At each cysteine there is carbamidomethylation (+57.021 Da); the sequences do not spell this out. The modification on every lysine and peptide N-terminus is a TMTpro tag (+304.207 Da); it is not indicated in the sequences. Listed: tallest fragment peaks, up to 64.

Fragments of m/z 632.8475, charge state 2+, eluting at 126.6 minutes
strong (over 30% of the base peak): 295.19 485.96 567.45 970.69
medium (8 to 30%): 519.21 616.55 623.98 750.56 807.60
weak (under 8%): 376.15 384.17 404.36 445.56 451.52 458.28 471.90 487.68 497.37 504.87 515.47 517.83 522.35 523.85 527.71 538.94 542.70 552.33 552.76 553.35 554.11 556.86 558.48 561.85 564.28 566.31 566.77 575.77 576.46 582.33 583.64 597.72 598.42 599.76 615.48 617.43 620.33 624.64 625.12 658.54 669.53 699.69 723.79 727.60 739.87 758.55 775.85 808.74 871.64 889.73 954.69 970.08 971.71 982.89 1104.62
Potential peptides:
  NFAIGYYL (highly likely, 95%)
Theoretical neutral mass: 1263.6824 Da; Precursor mass error: -1.6 ppm; Intensity explained: 39%; Cleavages seen: 4 of 7; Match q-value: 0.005; Species: Mus musculus; Peptide ends: one end was not made by the enzyme; Order not shown by the fragments: N1-F2, A3-I4, Y7-L8
Identified fragments: {"y2+ +YL": 295.19, "y3+ +Y": 458.28, "y4+ +G": 515.47, "b2+ +NF": 566.31, "b4+ +AI": 750.56, "b5+ +G": 807.60, "b6+ +Y": 970.69, "y4-H2O+": 497.37, "precursor-H2O++": 623.98, "b5+ M+1": 808.74, "b6+ M+1": 971.71}

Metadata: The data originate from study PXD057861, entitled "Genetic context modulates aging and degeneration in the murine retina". Taxonomy: Mus musculus. Digestion: trypsin. Data were collected with CID fragmentation on Orbitrap Eclipse. Fragment m/z values are accurate only to about 0.5.